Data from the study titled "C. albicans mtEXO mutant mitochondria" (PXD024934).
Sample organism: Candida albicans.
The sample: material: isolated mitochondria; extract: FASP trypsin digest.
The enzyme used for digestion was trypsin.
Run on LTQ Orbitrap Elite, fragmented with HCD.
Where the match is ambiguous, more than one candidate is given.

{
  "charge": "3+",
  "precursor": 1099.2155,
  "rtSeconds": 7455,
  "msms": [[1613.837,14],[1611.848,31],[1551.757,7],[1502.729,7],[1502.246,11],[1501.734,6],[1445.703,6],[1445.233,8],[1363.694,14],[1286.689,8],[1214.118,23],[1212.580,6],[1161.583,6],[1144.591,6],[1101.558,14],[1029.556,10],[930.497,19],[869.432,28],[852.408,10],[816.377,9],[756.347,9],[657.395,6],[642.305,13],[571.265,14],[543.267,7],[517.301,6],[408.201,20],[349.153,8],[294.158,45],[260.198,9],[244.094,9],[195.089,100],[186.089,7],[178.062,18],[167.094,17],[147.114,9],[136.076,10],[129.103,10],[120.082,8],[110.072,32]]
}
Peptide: GHVNYANIPSVMYTHPEVAWVGLNEEQLK (very strong)
PTMs: none
Formula: C149H223N39O44S
Theoretical neutral mass: 3294.6132 Da
Mass error: +3.5 ppm
Explained intensity: 80%
Source protein: Dihydrolipoyl dehydrogenase (LPD1, Q59RQ6)
Termini: one end was not made by the enzyme
Residues whose order the peaks leave open: G1-H2, P9-H15, P16-V18, A19-W20, G22-E25, E26-Q27
Ions assigned:
- immonium H, 110.072
- y1-18, 129.103
- immonium Y, 136.076
- y1, 147.114
- a2, 167.094
- internal AN, 186.089
- b2, 195.089
- internal NE, 244.094
- y2, 260.198
- b3, 294.158
- internal NYA, 349.153
- b4, 408.201
- y4, 517.301
- a5, 543.267
- b5, 571.265
- b6, 642.305
- b7, 756.347
- b8-17, 852.408
- b8, 869.432
- y8, 930.497
- y9, 1029.556
- y21^2, 1214.118
- y11, 1286.689
- b26-18^2, 1445.703
- y26^2, 1501.734
- y26^2 M+1, 1502.246
- y14, 1611.848